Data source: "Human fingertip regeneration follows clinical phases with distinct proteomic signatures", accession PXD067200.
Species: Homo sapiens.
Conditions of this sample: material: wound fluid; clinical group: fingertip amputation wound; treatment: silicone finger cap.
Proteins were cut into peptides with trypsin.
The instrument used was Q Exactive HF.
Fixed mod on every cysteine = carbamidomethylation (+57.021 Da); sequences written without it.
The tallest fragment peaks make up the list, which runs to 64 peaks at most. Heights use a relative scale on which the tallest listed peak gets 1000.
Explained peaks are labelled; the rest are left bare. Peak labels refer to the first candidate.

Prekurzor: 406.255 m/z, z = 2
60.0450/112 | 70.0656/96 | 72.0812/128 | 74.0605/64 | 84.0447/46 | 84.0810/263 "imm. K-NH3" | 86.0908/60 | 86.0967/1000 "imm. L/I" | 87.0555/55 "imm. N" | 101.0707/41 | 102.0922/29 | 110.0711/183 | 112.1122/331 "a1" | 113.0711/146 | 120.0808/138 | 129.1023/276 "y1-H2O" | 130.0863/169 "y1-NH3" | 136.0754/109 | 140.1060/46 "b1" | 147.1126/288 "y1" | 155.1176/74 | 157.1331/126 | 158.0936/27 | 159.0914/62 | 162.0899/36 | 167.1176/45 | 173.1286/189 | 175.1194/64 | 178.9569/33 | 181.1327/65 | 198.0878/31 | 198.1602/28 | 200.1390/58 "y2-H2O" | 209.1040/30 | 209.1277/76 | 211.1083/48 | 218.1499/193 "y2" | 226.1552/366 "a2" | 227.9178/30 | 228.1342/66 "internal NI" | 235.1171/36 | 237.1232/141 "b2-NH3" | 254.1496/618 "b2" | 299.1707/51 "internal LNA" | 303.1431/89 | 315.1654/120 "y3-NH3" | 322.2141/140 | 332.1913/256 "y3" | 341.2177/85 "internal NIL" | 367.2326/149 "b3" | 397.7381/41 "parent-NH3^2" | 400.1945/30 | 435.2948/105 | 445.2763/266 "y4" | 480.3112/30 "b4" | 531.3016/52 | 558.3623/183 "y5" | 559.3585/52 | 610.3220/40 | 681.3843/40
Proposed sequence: [Delta:H(2)C(2)]-LNILNAK (prob. 0.80); something unlisted (prob. 0.20)
Observed mass: 810.495 Da